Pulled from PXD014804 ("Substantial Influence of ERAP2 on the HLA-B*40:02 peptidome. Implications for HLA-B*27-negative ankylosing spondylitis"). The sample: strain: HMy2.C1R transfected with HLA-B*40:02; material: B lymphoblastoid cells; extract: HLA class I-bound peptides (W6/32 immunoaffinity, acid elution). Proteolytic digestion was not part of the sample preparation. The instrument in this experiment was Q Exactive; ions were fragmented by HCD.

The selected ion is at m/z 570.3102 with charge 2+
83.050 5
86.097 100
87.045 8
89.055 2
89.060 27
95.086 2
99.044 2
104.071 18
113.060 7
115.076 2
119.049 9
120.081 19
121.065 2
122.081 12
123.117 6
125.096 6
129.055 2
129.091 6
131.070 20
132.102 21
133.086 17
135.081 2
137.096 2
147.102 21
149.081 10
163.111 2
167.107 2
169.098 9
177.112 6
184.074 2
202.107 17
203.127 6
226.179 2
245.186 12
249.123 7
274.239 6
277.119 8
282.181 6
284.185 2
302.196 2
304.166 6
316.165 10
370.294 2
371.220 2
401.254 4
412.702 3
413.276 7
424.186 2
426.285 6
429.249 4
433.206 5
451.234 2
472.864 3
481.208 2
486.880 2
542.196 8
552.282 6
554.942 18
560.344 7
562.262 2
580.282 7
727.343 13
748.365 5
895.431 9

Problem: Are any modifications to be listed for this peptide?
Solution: No, none to report.

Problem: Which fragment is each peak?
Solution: 132.102 = y1 +L, 245.186 = y2 +I, 413.276 = y4 +PA, 560.344 = y5 +F, 277.119 = b2 +FE, 424.186 = b3 +F, 481.208 = b4 +G, 580.282 = b5 +V, 727.343 = b6 +F, 895.431 = b8 +PA, 562.262 = b5-H2O, 249.123 = a2, 552.282 = a5, 282.181 = internal PAI, 304.166 = internal FGV, 316.165 = internal FPA, 429.249 = internal FPAI, 433.206 = internal EFGV, 451.234 = internal FGVF, 86.097 = L/I immonium, 120.081 = F immonium

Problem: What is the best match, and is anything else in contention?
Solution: FEFGVFPAIL - secure, 99%

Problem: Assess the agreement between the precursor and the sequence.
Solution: Since the calculated m/z is 570.3104, the error works out to -0.4 ppm.